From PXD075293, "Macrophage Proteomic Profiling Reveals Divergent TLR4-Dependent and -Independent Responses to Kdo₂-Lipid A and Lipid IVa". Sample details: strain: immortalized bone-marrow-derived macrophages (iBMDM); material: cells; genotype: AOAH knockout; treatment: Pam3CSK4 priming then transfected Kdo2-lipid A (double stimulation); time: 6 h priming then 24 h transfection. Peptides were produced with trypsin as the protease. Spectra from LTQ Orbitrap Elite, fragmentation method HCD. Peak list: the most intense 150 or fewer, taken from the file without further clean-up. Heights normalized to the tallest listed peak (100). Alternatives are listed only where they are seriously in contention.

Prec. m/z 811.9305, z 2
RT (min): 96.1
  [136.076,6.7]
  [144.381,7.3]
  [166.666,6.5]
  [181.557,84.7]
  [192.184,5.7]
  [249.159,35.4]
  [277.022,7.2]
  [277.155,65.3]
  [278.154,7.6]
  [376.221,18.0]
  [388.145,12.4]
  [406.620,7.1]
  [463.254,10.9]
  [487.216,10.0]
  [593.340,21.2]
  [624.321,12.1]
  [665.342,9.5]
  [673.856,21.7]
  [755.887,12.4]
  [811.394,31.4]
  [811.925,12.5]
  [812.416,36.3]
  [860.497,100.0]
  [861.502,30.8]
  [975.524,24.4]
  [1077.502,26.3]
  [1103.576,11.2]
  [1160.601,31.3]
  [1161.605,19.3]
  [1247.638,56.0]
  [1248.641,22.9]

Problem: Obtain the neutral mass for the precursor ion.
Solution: Neutral mass = 2 × (m/z − 1.00728) = 1621.846 Da.

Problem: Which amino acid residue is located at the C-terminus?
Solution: Residue: arginine (R).

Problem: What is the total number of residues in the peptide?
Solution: Number of residues: 15.

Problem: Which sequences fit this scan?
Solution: LYVSGQDPGLTFGIR
Confidence: 99%

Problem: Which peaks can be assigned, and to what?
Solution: imm Y = 136.076; a2 = 249.159; b2 = 277.155; b3 = 376.221; internal-SGQD = 388.145; b4 = 463.254; y5 = 593.340; y12^2 = 624.321; y13-17^2 = 665.342; y13^2 = 673.856; parent^2 = 811.925; y8 = 860.497; y8 13C = 861.502; y9 = 975.524; y10 = 1103.576; y11 = 1160.601; y11 13C = 1161.605; y12 = 1247.638; y12 13C = 1248.641

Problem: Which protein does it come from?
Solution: Env polypeptide (Q61975), residues 49 to 63.